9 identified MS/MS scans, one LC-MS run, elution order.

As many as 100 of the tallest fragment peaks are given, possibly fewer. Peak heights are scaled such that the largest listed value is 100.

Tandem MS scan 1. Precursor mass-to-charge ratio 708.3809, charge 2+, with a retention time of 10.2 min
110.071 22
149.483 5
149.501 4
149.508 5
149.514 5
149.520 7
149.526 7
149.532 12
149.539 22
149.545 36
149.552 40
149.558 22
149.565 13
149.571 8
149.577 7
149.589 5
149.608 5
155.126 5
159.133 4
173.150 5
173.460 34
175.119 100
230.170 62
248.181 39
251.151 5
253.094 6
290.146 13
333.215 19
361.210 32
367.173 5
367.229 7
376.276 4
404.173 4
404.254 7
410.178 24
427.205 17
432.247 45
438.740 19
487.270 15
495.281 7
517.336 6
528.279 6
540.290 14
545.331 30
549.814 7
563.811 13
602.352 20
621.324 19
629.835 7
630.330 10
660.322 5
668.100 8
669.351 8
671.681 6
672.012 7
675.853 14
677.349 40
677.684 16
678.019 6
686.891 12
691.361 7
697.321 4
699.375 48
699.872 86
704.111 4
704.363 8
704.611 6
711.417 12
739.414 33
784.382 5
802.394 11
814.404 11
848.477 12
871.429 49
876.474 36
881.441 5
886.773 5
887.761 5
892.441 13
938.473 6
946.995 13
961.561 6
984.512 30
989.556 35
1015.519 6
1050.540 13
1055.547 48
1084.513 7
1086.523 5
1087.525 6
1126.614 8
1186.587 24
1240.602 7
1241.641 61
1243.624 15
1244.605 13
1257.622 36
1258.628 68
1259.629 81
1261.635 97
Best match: (tmt)-MAIGHHIHDR, confident
Elemental formula: C58[13C]4H99N20[15N]O15S; Calculated monoisotopic mass: 1414.7455 Da; Neutral mass: 1414.747 Da
Peak annotations: immonium H (110.071); y(1)+ (175.119); tag ion (230.170); int(HI) (251.151); int(HD) (253.094); y(2)+ (290.146); a(1)+ (333.215); b(1)+ (361.210); a(2)+ (404.254); y(3)-NH3+ (410.178); y(3)+ (427.205); b(2)+ (432.247); b(6)++ (438.740); b(7)++ (495.281); a(3)+ (517.336); y(9)++ (528.279); y(4)+ (540.290); b(3)+ (545.331); b(8)++ (563.811); b(4)+ (602.352); b(9)++ (621.324); y(5)-NH3+ (660.322); y(5)+ (677.349); p-H2O++ (699.375); p-NH3++ (699.872); a(5)+ (711.417); b(5)+ (739.414); y(6)+ (814.404); a(6)+ (848.477); y(7)+ (871.429); b(6)+ (876.474); a(7)+ (961.561); y(8)+ (984.512); b(7)+ (989.556); y(9)+ (1055.547); b(8)+ (1126.614); b(9)+ (1241.641)

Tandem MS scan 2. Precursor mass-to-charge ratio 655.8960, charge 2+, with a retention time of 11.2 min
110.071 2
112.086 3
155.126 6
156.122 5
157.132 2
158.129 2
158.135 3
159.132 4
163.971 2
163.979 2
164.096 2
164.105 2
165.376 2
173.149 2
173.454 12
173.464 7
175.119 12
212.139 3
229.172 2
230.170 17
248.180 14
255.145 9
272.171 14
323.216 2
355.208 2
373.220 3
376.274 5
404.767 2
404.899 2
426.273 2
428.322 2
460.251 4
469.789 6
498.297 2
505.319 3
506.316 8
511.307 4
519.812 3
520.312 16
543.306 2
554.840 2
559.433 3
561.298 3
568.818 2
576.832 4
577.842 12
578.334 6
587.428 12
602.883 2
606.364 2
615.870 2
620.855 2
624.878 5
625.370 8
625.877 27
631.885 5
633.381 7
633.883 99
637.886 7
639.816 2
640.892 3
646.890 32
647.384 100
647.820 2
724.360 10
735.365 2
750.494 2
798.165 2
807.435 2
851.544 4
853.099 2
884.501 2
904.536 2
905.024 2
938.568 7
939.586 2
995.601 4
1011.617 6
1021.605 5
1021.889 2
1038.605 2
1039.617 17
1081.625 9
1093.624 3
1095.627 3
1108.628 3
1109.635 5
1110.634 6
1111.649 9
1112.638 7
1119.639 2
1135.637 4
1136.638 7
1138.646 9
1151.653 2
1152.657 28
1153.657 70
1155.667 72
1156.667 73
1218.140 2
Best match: (tmt)-K(tmt)YTSTPR, confident
Elemental formula: C53[13C]8H101N13[15N]2O16; Calculated monoisotopic mass: 1309.7760 Da; Neutral mass: 1309.777 Da
Peak annotations: immonium R-NH3 (112.086); y(1)+ (175.119); tag ion (230.170); y(2)-NH3+ (255.145); y(2)+ (272.171); y(3)-H2O+ (355.208); y(3)+ (373.220); y(4)+ (460.251); b(4)++ (469.789); b(5)-H2O++ (511.307); b(5)++ (520.312); a(1)+ (559.433); y(5)+ (561.298); b(1)+ (587.428); p-H2O++ (646.890); p-NH3++ (647.384); y(6)+ (724.360); b(2)+ (750.494); b(3)+ (851.544); b(4)+ (938.568); a(5)+ (1011.617); b(5)-H2O+ (1021.605); b(5)+ (1039.617); b(6)-NH3+ (1119.639)

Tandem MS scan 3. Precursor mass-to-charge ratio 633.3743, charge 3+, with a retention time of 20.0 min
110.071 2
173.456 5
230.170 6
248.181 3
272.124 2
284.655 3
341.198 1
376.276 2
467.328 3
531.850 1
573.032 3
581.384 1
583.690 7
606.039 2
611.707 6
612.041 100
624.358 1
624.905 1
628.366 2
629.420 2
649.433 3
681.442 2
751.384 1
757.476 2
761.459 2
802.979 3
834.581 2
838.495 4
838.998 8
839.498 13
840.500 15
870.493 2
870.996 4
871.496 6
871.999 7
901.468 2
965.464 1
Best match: (tmt)-M(ox)C(cam)LSVEVTK(tmt)K(tmt), probable
Elemental formula: C74[13C]12H151N16[15N]3O23S2; Calculated monoisotopic mass: 1897.0985 Da; Neutral mass: 1897.101 Da
Peak annotations: tag ion (230.170); y(1)+ (376.276); y(4)++ (467.328); y(5)++ (531.850); y(6)++ (581.384); p-CH4SO+++ (612.041); y(7)++ (624.905); y(8)++ (681.442); y(9)++ (761.459); y(3)+ (834.581); b(6)-CH4SO+ (901.468); b(6)+ (965.464)

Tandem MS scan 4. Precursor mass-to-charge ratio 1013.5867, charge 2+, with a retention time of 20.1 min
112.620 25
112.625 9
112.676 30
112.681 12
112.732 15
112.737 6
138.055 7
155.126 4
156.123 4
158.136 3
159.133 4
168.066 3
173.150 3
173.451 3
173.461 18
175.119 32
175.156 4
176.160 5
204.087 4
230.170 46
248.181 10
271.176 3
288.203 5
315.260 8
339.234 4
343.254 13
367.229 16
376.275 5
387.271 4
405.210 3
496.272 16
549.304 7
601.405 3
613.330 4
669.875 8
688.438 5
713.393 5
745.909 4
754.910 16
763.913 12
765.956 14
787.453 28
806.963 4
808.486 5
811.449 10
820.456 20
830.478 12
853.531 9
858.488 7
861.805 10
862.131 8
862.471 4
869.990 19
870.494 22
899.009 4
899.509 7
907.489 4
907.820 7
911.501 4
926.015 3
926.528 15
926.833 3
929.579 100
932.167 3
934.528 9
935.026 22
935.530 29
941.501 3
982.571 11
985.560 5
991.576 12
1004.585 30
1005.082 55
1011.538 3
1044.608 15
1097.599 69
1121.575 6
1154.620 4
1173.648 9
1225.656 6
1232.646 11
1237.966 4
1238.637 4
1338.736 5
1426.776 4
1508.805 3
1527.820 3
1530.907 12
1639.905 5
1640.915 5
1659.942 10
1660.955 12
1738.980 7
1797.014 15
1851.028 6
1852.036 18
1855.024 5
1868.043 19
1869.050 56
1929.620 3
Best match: (tmt)-HEK(tmt)EDGAISTIVLR, confident
Elemental formula: C83[13C]8H154N22[15N]2O27; Calculated monoisotopic mass: 2025.1624 Da; Neutral mass: 2025.159 Da
Peak annotations: y(1)+ (175.119); tag ion (230.170); y(2)-NH3+ (271.176); y(2)+ (288.203); a(1)+ (339.234); b(1)+ (367.229); y(3)+ (387.271); b(2)+ (496.272); y(5)+ (601.405); b(7)++ (613.330); b(8)++ (669.875); y(6)+ (688.438); b(9)++ (713.393); b(10)-H2O++ (754.910); b(10)++ (763.913); y(12)++ (765.956); b(11)-H2O++ (811.449); b(11)++ (820.456); y(13)++ (830.478); b(3)+ (853.531); b(12)++ (869.990); b(12)++ iso1 (870.494); b(13)++ (926.528); y(9)+ (929.579); b(4)+ (982.571); p-H2O++ (1004.585); p-NH3++ (1005.082); y(10)+ (1044.608); b(5)+ (1097.599); b(6)+ (1154.620); y(11)+ (1173.648); b(7)+ (1225.656); b(8)+ (1338.736); b(10)-H2O+ (1508.805); y(12)+ (1530.907); b(11)+ (1639.905); b(11)+ iso1 (1640.915); y(13)+ (1659.942); y(13)+ iso1 (1660.955); b(12)+ (1738.980)

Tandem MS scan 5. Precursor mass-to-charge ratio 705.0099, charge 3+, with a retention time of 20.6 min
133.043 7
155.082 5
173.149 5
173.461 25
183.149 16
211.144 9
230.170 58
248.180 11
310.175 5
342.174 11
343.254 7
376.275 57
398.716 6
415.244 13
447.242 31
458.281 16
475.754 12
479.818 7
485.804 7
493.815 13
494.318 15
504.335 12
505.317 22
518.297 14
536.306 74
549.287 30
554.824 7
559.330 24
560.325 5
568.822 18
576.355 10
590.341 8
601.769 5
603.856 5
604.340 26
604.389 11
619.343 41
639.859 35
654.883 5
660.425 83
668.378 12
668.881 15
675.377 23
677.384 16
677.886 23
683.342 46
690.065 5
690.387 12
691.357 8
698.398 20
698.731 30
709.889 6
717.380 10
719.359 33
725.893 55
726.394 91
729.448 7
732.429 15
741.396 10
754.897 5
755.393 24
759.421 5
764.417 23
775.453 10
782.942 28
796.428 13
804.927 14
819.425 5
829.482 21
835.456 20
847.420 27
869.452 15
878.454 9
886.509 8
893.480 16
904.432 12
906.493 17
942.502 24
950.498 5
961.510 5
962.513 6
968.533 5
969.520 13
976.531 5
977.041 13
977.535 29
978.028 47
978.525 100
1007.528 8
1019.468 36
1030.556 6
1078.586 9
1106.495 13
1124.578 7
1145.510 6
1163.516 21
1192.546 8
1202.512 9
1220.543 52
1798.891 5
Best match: (tmt)-IDTC(cam)QGDSGGPLM(ox)C(cam)K(tmt), confident
Elemental formula: C80[13C]8H147N21[15N]2O30S3; Calculated monoisotopic mass: 2112.0055 Da; Neutral mass: 2112.008 Da
Peak annotations: immonium C(cam) (133.043); tag ion (230.170); y(3)-CH4SO++ (310.175); y(3)++ (342.174); b(1)+ (343.254); y(1)+ (376.275); y(4)++ (398.716); y(5)-CH4SO++ (415.244); y(5)++ (447.242); b(2)+ (458.281); y(6)++ (475.754); y(2)-H2O+ (518.297); y(2)+ (536.306); b(3)+ (559.330); y(3)-CH4SO+ (619.343); y(3)+ (683.342); b(4)+ (719.359); y(4)-CH4SO+ (732.429); y(4)+ (796.428); a(5)+ (819.425); y(5)-CH4SO+ (829.482); b(5)+ (847.420); y(5)+ (893.480); b(6)+ (904.432); y(6)+ (950.498); y(7)+ (1007.528); b(7)+ (1019.468); y(8)-CH4SO+ (1030.556); b(8)+ (1106.495); b(9)-H2O+ (1145.510); b(9)+ (1163.516); y(9)-NH3+ (1192.546); b(10)+ (1220.543)

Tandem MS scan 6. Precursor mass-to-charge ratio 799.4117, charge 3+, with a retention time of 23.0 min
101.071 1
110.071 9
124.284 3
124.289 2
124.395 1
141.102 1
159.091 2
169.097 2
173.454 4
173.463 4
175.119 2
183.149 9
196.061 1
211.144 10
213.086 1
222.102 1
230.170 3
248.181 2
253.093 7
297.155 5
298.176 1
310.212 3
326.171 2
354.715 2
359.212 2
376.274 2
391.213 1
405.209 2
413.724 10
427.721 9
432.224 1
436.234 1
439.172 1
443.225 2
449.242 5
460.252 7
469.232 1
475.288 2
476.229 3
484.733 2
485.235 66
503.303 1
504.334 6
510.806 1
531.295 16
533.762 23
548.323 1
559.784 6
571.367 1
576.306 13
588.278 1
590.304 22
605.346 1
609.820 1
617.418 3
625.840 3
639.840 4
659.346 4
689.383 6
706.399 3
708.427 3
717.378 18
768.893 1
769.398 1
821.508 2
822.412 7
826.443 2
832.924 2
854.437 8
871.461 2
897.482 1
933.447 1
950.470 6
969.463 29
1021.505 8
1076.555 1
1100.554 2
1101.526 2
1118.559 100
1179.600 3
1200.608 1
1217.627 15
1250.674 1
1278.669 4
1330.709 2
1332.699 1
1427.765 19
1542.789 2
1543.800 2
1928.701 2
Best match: (tmt)-ETAWHDPIVPAQYQAPSTR, confident
Elemental formula: C105[13C]4H163N28[15N]O32; Calculated monoisotopic mass: 2395.2123 Da; Neutral mass: 2395.213 Da
Peak annotations: immonium Q (101.071); immonium H (110.071); int(PA-CO) (141.102); immonium W (159.091); int(PA) (169.097); y(1)+ (175.119); int(PI-CO) (183.149); int(PI) (211.144); int(DP) (213.086); tag ion (230.170); int(HD) (253.093); int(PAQ) (297.155); int(PIV) (310.212); int(DPI) (326.171); b(1)+ (359.212); b(5)++ (427.721); int(WHD) (439.172); y(4)-NH3+ (443.225); b(6)-H2O++ (476.229); b(6)++ (485.235); a(3)+ (503.303); b(3)+ (531.295); b(7)++ (533.762); y(10)++ (559.784); int(PAQYQ) (588.278); b(8)++ (590.304); b(9)++ (639.840); y(6)+ (659.346); a(4)+ (689.383); b(4)+ (717.378); y(7)+ (822.412); a(5)+ (826.443); b(5)+ (854.437); y(8)-NH3+ (933.447); y(8)+ (950.470); b(6)+ (969.463); y(9)+ (1021.505); y(10)-H2O+ (1100.554); y(10)-NH3+ (1101.526); y(10)+ (1118.559); b(8)+ (1179.600); y(11)-NH3+ (1200.608); y(11)+ (1217.627); a(9)+ (1250.674); b(9)+ (1278.669); y(12)+ (1330.709); y(13)+ (1427.765); y(14)+ (1542.789); y(14)+ iso1 (1543.800)

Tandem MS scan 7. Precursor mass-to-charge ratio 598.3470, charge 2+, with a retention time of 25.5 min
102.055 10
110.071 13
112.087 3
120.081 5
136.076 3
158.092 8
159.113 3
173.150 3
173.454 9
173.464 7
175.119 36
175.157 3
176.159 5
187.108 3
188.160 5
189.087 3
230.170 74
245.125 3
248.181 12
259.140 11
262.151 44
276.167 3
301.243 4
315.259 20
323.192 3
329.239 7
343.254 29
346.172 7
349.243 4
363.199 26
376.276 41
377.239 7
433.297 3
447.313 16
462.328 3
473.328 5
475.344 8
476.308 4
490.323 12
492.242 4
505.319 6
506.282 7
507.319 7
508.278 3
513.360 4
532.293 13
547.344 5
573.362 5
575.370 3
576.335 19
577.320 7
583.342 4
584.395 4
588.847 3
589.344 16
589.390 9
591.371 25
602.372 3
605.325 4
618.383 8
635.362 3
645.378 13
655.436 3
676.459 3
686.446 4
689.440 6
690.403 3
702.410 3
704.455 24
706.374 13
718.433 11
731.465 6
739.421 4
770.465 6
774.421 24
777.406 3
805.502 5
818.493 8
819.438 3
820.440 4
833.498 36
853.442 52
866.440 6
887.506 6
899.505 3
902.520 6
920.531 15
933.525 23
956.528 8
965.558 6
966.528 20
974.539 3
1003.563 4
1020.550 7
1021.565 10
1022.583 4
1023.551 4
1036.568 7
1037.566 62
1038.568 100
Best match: (tmt)-IFTIESTR, confident
Elemental formula: C51[13C]4H91N12[15N]O16; Calculated monoisotopic mass: 1194.6811 Da; Neutral mass: 1194.679 Da
Peak annotations: immonium E (102.055); immonium R-NH3 (112.087); immonium F (120.081); y(1)-NH3+ (158.092); y(1)+ (175.119); tag ion (230.170); y(2)-NH3+ (259.140); y(2)+ (276.167); a(1)+ (315.259); b(1)+ (343.254); y(3)-NH3+ (346.172); y(3)+ (363.199); a(2)+ (462.328); b(2)+ (490.323); y(4)+ (492.242); b(3)-H2O+ (573.362); p-H2O++ (589.344); b(3)+ (591.371); y(5)+ (605.325); a(4)+ (676.459); b(4)-H2O+ (686.446); b(4)+ (704.455); y(6)+ (706.374); a(5)+ (805.502); b(5)+ (833.498); y(7)+ (853.442); b(6)-H2O+ (902.520); b(6)+ (920.531); b(7)-H2O+ (1003.563)

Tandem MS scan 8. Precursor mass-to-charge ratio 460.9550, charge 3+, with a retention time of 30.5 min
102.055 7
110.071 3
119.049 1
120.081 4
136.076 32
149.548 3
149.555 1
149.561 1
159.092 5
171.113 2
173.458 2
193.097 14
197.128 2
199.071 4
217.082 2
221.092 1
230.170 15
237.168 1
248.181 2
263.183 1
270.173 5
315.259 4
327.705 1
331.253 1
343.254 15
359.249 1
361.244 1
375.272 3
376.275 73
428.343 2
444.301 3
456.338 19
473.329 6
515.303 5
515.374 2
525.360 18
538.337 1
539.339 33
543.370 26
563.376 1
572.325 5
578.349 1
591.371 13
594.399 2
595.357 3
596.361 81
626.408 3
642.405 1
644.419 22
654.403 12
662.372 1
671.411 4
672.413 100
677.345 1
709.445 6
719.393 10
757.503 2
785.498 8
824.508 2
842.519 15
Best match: (tmt)-LLSELGYK(tmt), confident
Elemental formula: C59[13C]8H111N11[15N]2O17; Calculated monoisotopic mass: 1379.8430 Da; Neutral mass: 1379.843 Da
Peak annotations: immonium E (102.055); immonium Y (136.076); int(LG) (171.113); int(GY-CO) (193.097); int(SE-H2O) (199.071); int(SE) (217.082); int(GY) (221.092); tag ion (230.170); y(2)++ (270.173); a(1)+ (315.259); b(1)+ (343.254); y(1)-NH3+ (359.249); y(1)+ (376.275); a(2)+ (428.343); b(2)+ (456.338); a(3)+ (515.374); b(3)-H2O+ (525.360); y(2)+ (539.339); b(3)+ (543.370); y(3)-H2O+ (578.349); y(3)+ (596.361); a(4)+ (644.419); b(4)-H2O+ (654.403); b(4)+ (672.413); y(4)+ (709.445); a(5)+ (757.503); b(5)+ (785.498); b(6)-H2O+ (824.508); b(6)+ (842.519)

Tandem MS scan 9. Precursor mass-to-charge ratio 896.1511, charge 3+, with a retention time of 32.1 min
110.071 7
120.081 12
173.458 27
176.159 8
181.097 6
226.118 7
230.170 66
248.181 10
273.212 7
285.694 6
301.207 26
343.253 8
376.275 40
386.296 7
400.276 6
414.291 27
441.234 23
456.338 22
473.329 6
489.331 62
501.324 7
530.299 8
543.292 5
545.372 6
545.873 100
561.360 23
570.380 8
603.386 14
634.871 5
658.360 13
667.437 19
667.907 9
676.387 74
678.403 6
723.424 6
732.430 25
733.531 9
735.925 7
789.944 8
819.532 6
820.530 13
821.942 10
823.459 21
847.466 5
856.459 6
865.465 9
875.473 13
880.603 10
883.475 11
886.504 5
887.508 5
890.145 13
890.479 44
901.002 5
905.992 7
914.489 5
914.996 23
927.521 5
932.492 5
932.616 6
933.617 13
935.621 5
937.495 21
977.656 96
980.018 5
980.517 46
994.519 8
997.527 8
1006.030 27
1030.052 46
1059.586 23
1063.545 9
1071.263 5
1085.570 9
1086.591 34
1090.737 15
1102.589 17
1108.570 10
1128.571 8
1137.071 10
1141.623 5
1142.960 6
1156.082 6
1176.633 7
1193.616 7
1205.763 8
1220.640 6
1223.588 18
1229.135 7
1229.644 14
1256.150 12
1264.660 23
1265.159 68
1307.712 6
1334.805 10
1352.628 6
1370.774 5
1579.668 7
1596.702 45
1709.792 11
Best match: (tmt)-ALFDFNGNDEEDLPFK(tmt)K(tmt), confident
Elemental formula: C115[13C]12H191N24[15N]3O36; Calculated monoisotopic mass: 2685.4259 Da; Neutral mass: 2685.431 Da
Peak annotations: immonium F (120.081); tag ion (230.170); a(1)+ (273.212); b(1)+ (301.207); y(1)+ (376.275); a(2)+ (386.296); b(2)+ (414.291); y(4)++ (489.331); y(5)++ (545.873); b(3)+ (561.360); y(6)++ (603.386); y(7)++ (667.907); b(4)+ (676.387); y(8)-H2O++ (723.424); y(8)++ (732.430); y(2)+ (733.531); y(9)++ (789.944); b(5)+ (823.459); y(11)++ (875.473); y(3)+ (880.603); p-H2O+++ (890.145); p-NH3+++ (890.479); y(12)++ (932.492); b(6)+ (937.495); y(4)+ (977.656); b(7)+ (994.519); y(13)++ (1006.030); y(14)++ (1063.545); y(5)+ (1090.737); b(8)+ (1108.570); y(15)-NH3++ (1128.571); y(15)++ (1137.071); b(16)++ (1156.082); y(16)++ (1193.616); y(6)+ (1205.763); b(9)+ (1223.588); y(7)+ (1334.805); b(10)+ (1352.628); b(12)-NH3+ (1579.668); b(12)+ (1596.702); b(13)+ (1709.792)

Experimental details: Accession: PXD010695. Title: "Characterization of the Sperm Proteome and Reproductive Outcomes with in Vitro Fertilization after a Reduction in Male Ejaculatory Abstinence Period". The specimen is from Homo sapiens. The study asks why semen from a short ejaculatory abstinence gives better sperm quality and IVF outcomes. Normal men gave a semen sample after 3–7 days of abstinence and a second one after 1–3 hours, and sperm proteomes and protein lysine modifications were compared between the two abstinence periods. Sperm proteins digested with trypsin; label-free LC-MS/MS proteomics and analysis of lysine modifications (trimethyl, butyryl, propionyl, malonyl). Protease for the digest: trypsin. Instrument: Orbitrap Fusion; fragmentation: HCD.